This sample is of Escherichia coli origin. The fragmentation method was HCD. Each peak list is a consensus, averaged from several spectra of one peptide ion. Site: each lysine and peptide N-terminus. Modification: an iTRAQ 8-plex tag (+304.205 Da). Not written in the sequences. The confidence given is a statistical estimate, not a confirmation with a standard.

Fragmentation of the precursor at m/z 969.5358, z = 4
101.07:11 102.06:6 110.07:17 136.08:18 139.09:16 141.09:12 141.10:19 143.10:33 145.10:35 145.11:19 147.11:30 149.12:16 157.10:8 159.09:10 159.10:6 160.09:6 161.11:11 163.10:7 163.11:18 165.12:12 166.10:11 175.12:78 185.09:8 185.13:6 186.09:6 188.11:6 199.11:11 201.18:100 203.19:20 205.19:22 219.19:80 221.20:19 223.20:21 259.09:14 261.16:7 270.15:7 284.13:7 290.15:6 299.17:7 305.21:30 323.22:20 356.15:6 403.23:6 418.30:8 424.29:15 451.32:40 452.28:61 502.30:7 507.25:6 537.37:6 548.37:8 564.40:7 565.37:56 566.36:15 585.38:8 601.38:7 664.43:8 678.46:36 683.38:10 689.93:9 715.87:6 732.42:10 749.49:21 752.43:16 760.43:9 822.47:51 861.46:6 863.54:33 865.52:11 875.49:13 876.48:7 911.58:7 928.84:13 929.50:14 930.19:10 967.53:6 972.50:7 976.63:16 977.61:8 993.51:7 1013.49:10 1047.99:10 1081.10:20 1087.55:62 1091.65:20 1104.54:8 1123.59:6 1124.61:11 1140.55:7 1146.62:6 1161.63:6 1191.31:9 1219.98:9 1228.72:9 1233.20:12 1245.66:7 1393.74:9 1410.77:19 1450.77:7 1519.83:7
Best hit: FLLANLN(+0.98)GFDPAKDMVKPEEMVVLDR
Match confidence: almost certain
PTMs: deamidation on N7 | Chemical formula: C154[13C]21H284N41[15N]3O49S2 | Calculated mass: 3874.1141 Da | Matched intensity: 40% | Bond coverage: 17 of 25
Explained peaks: [(102.06, "E immonium"), (175.12, "y1"), (284.13, "int. DPA"), (290.15, "y2"), (299.17, "int. LAN"), (305.21, "tag ion"), (356.15, "int. PEE"), (403.23, "y3"), (424.29, "a1"), (452.28, "b1"), (502.30, "y4"), (537.37, "a2"), (565.37, "b2"), (566.36, "b2 M+1"), (678.46, "b3"), (732.42, "y6"), (749.49, "b4"), (760.43, "y10^2+"), (822.47, "y16^3+"), (861.46, "y7"), (863.54, "b5"), (875.49, "y12^2+"), (928.84, "y19^3+"), (930.19, "b17^3+"), (972.50, "y8-H2O"), (976.63, "b6"), (1087.55, "y9"), (1091.65, "b7"), (1233.20, "y16^2+"), (1393.74, "b10-NH3"), (1410.77, "b10")]